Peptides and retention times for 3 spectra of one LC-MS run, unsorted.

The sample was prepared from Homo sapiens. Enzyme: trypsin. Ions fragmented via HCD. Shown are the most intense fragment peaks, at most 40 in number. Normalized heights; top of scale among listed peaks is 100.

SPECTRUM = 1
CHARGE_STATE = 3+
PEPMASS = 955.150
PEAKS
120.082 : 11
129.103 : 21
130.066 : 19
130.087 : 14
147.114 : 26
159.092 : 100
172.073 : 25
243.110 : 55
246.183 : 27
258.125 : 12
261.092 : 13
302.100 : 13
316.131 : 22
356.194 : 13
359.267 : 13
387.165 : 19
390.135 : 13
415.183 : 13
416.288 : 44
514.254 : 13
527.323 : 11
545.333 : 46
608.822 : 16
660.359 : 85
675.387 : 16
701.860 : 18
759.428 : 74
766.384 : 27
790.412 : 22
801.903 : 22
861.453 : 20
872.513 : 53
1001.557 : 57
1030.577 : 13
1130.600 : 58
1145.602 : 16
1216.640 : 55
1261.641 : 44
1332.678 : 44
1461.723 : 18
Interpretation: GNAIGGKATFLDAWEAMEELVDEGLVK (high)
Peak assignments: 147.11 -> y1; 246.18 -> y2; 359.27 -> y3; 416.29 -> y4; 545.33 -> y5; 660.36 -> y6; 759.43 -> y7; 872.51 -> y8; 1001.56 -> y9; 1130.60 -> y10; 1261.64 -> y11; 1332.68 -> y12; 1461.72 -> y13; 172.07 -> b2; 243.11 -> b3; 356.19 -> b4; 1030.58 -> b11; 1145.60 -> b12; 1216.64 -> b13; 608.82 -> b13(2+); 701.86 -> b14(2+); 766.38 -> b15(2+); 801.90 -> b16(2+); 129.10 -> y1-H2O; 130.09 -> y1-NH3; 527.32 -> y5-H2O; 258.13 -> internal-AW; 261.09 -> internal-ME; 302.10 -> internal-DEG; 316.13 -> internal-WE; 387.17 -> internal-AWE; 390.14 -> internal-MEE; 415.18 -> internal-DEGL; 120.08 -> immonium F; 159.09 -> immonium W
Retention time: 59.4 min

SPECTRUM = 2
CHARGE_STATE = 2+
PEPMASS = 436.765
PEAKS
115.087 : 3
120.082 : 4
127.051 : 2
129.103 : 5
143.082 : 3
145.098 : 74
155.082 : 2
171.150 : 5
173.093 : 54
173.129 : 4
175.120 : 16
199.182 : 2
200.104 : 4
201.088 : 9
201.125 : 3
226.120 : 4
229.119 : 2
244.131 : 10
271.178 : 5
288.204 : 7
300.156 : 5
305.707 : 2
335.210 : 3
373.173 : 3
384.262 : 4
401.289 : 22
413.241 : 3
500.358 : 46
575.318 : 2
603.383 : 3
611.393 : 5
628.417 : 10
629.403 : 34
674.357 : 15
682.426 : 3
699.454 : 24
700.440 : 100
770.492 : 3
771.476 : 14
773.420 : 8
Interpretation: TAAQ[Deamidated]VLIR (high)
Peak assignments: 175.12 -> y1; 288.20 -> y2; 401.29 -> y3; 500.36 -> y4; 629.40 -> y5; 700.44 -> y6; 771.48 -> y7; 173.09 -> b2; 244.13 -> b3; 373.17 -> b4; 271.18 -> y2-NH3; 384.26 -> y3-NH3; 155.08 -> b2-H2O; 226.12 -> b3-H2O; 145.10 -> a2; 115.09 -> internal-AA-CO; 143.08 -> internal-AA; 201.09 -> internal-AQ[Deamidated]; 201.13 -> internal-Q[Deamidated]V-CO; 229.12 -> internal-Q[Deamidated]V; 300.16 -> internal-AQ[Deamidated]V; 413.24 -> internal-AQ[Deamidated]VL
Retention time: 33.4 min

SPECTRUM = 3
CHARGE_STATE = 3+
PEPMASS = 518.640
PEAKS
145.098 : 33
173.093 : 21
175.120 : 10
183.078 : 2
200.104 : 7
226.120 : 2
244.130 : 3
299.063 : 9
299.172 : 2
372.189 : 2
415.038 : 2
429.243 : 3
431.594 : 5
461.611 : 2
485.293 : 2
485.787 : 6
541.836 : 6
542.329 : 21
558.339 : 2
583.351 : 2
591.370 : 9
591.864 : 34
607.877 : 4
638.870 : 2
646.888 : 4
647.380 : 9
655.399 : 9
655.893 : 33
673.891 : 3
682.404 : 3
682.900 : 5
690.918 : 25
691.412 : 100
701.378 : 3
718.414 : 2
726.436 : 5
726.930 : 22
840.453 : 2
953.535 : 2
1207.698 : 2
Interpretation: TAAQVLIRFHIQ[Deamidated]R (high)
Peak assignments: 175.12 -> y1; 701.38 -> y5; 429.24 -> y6(2+); 485.79 -> y7(2+); 542.33 -> y8(2+); 591.86 -> y9(2+); 655.89 -> y10(2+); 691.41 -> y11(2+); 726.93 -> y12(2+); 173.09 -> b2; 244.13 -> b3; 372.19 -> b4; 840.45 -> y6-NH3; 953.54 -> y7-NH3; 583.35 -> y9-NH3(2+); 647.38 -> y10-NH3(2+); 682.90 -> y11-NH3(2+); 718.41 -> y12-NH3(2+); 226.12 -> b3-H2O; 145.10 -> a2; 200.10 -> internal-AQ; 299.17 -> internal-AQV
Retention time: 40.5 min